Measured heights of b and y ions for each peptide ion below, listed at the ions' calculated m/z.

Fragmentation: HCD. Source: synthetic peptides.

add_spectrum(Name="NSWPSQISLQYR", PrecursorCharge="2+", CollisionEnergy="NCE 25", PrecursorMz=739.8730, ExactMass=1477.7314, mz=[175.119,202.082,338.182,388.162,466.241,546.296,579.325,639.336,666.357,779.441,813.389,907.500,994.532,1091.584,1277.664], abundance=[10,60,20,280,30,250,20,310,110,60,20,30,60,999,20], ann=["y1","b2","y2","b3","y3","y9^2","y4","y10^2","y5","y6","b7","y7","y8","y9","y10"])

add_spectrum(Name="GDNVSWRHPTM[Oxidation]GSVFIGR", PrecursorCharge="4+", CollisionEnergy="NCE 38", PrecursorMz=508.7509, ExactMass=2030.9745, mz=[173.056,175.119,232.140,246.650,287.099,345.224,386.167,473.199,476.723,492.293,525.249,563.260,575.773,591.361,649.291,677.802,721.318,780.399,815.379,952.438], abundance=[110,390,679,30,170,859,30,10,20,999,20,50,60,180,20,50,30,50,120,240], ann=["b2","y1","y2","y4^2","b3","y3","b4","b5","b8^2","y4","b9^2","b15^3","b10^2","y5","b11^2","b12^2","b13^2","y13^2","b7","b8"])

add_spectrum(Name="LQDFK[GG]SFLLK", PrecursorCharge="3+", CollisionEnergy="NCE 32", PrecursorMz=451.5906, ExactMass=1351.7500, mz=[147.113,242.150,260.197,357.177,373.281,425.263,498.797,504.245,520.349,607.381,849.519,996.588], abundance=[529,440,509,300,250,60,80,110,270,999,140,30], ann=["y1","b2","y2","b3","y3","y6^2","y7^2","b4","y4","y5","y6","y7"])

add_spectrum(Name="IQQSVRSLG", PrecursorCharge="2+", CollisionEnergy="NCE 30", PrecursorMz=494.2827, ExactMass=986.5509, mz=[189.123,242.150,276.155,356.709,370.208,400.225,432.257,437.741,531.325,618.357,712.410,746.416,799.442,874.474], abundance=[60,380,10,10,40,30,70,70,70,280,20,999,30,100], ann=["y2","b2","y3","b6^2","b3","b7^2","y4","y8^2","y5","y6","b6","y7","b7","y8"])

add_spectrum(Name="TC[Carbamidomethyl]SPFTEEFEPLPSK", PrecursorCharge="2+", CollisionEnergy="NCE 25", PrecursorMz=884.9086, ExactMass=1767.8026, mz=[147.113,234.145,262.086,331.198,349.118,444.282,446.170,541.334,593.239,662.327,670.377,694.286,710.853,754.369,817.445,823.329,834.385,946.488,952.372,1075.531,1099.440,1176.578,1228.483,1323.647,1420.699,1438.620,1507.731], abundance=[50,60,809,999,549,40,20,569,60,10,150,50,589,509,190,60,40,280,40,310,50,370,90,130,959,100,599], ann=["y1","y2","b2","y3","b3","y4","b4","y5","b5","y11^2","y6","b6","y12^2","y13^2","y7","b7","y14^2","y8","b8","y9","b9","y10","b10","y11","y12","b12","y13"])

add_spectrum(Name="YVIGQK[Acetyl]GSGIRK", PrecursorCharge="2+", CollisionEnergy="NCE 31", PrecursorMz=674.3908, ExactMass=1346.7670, mz=[147.113,263.139,303.214,376.223,394.243,433.245,458.272,473.319,486.783,543.325,560.352,561.303,592.859,617.373,731.409,787.478,915.537,972.559,1085.643,1184.711,1201.669], abundance=[50,679,50,50,30,40,60,50,320,879,50,20,130,370,20,280,140,999,629,20,20], ann=["y1","b2","y2","b3","y7^2","b4","y8^2","y4","y9^2","y10^2","y5","b5","y11^2","y6","b6","y7","y8","y9","y10","y11","b11"])

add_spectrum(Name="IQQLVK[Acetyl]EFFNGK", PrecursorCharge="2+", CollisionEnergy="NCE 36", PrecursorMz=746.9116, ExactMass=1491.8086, mz=[147.113,204.134,242.150,318.177,370.208,465.246,612.314,741.357,911.462,1010.531,1123.615], abundance=[100,340,999,509,599,430,549,420,599,350,200], ann=["y1","y2","b2","y3","b3","y4","y5","y6","y7","y8","y9"])

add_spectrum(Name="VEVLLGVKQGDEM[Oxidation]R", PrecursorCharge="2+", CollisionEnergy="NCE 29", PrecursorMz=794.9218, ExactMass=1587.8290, mz=[175.119,229.118,322.154,328.187,440.203,441.271,451.197,512.313,518.248,554.355,574.790,611.376,623.245,631.332,680.866,710.445,745.388,751.304,879.399,966.598,978.467,1035.489,1138.647,1148.573,1261.657,1267.689,1360.725], abundance=[110,729,190,999,30,539,300,60,120,140,330,240,200,350,390,130,130,310,420,90,160,939,190,340,120,30,80], ann=["y1","b2","y2","b3","y7^2","b4","y3","b10^2","y9^2","b5","y10^2","b6","y5","y11^2","y12^2","b7","y13^2","y6","y7","b9","y8","y9","b11","y10","y11","b12","y12"])

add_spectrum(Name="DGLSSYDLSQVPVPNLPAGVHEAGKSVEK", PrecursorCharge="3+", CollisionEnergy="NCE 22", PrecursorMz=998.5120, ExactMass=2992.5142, mz=[286.140,373.172,492.759,623.267,654.849,711.391,738.294,816.939,851.378,914.999,938.410,964.534,1028.563,1066.469,1072.079,1128.621,1165.537,1186.134,1267.666,1308.691,1311.182,1354.698,1361.658], abundance=[32,32,32,16,129,16,48,580,97,999,48,258,81,64,210,64,274,129,48,48,64,48,48], ann=["b3","b4","y9^2","b6","y13^2","y14^2","b7","y16^2","b8","y18^2","b9","y19^2","y20^2","b10","y21^2","y22^2","b11","y23^2","y24^2","y13","y25^2","y26^2","b13"])